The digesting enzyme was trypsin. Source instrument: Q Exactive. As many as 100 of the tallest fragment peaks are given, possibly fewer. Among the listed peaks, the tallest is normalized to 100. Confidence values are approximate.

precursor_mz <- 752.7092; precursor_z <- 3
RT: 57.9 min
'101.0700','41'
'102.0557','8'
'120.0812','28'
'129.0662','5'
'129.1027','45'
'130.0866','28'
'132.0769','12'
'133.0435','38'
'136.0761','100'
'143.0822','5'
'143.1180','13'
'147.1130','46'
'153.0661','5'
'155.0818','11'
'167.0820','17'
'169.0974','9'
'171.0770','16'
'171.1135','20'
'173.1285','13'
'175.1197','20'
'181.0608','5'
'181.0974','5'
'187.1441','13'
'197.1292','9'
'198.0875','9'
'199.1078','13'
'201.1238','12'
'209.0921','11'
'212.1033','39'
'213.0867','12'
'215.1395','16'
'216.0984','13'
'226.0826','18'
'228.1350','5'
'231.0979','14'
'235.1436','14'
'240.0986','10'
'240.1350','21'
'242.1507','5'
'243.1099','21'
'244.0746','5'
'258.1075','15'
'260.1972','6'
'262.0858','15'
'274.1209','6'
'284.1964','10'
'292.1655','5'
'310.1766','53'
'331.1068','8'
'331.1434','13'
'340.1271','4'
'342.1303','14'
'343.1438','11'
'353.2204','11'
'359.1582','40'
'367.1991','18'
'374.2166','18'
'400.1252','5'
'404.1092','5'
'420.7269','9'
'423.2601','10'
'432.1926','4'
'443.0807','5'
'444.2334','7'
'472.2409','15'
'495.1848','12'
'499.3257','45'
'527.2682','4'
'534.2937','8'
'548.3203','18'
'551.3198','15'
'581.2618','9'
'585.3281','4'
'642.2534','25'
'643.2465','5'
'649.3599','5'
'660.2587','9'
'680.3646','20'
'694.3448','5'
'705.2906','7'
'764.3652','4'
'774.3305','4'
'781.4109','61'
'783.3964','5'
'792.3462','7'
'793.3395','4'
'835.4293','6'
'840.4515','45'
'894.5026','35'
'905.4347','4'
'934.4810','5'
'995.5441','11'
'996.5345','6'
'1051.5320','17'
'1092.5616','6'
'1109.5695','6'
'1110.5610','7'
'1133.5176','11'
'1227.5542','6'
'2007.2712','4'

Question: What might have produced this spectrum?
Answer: LGLC(cam)TC(cam)SINQNTLTEQIYK
Probability correct: 0.99
Other contenders: n/a

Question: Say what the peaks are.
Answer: 147.11 is y1; 310.18 is y2; 423.26 is y3; 551.32 is y4; 680.36 is y5; 781.41 is y6; 894.50 is y7; 995.54 is y8; 1109.57 is y9; 171.11 is b2; 284.20 is b3; 444.23 is b4; 792.35 is b7; 905.43 is b8; 129.10 is y1-H2O; 130.09 is y1-NH3; 292.17 is y2-H2O; 534.29 is y4-NH3; 1092.56 is y9-NH3; 527.27 is b5-H2O; 774.33 is b7-H2O; 143.12 is a2; 331.14 is int(GLC(cam)); 359.16 is int(TEQ); 432.19 is int(GLC(cam)T); 472.24 is int(LTEQ); 101.07 is immonium Q; 102.06 is immonium E; 133.04 is immonium C(cam); 136.08 is immonium Y

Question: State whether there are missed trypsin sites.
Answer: The peptide contains none.

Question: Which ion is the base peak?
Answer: The ion immonium Y gives the peak at m/z 136.0761; it corresponds to the immonium ion of tyrosine.